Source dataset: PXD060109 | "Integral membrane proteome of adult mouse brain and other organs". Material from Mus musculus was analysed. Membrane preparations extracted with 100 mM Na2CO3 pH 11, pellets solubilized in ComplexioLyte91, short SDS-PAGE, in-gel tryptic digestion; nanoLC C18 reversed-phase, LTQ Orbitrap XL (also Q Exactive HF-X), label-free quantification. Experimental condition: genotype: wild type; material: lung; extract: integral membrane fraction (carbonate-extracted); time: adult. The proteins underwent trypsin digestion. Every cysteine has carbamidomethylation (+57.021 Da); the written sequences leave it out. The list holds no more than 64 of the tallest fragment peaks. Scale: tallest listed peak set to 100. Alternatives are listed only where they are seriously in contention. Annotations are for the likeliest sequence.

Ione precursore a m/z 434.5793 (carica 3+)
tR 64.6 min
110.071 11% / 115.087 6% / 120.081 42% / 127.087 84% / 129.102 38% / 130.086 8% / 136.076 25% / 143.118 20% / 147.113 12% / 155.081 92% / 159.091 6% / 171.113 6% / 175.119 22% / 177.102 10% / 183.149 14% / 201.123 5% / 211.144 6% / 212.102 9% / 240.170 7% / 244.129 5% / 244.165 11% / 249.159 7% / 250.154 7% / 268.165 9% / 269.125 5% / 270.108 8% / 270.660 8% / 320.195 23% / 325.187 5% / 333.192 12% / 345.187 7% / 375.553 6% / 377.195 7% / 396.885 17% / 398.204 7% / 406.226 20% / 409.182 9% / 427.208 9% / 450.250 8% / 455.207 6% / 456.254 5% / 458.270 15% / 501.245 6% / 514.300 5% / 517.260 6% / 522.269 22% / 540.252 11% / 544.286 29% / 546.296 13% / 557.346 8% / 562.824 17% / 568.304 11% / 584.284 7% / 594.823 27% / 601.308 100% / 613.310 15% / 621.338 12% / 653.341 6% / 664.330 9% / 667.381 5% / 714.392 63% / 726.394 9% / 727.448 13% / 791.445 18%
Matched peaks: 175.119: y1, 409.182: y3, 522.269: y4, 621.338: y5, 791.445: y7, 546.296: y10++, 594.823: y11++, 396.885: y11+++, 211.144: b2, 268.165: b3, 568.304: b6, 345.187: y3-CH4SO, 458.270: y4-CH4SO, 727.448: y7-CH4SO, 514.300: y10-CH4SO++, 562.824: y11-CH4SO++, 250.154: b3-H2O, 183.149: a2, 240.170: a3
Candidate: LPGDKGLVLM[Oxidation]SR [99%]
Modified residues: oxidation on M10; Monoisotopic mass: 1300.7173 Da; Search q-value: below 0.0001; Protein match: Calnexin (Canx, P35564); Protein positions: 115-126; Protein's organism: Mus musculus; Neutral mass: 1300.716 Da
Likely co-fragmented peptide: GPLGPNWK (2+, m/z 434.74): 147.113: y1, 155.081: b2, 325.187: b4, 333.192: y2, 544.286: y4, 601.308: y5, 714.392: y6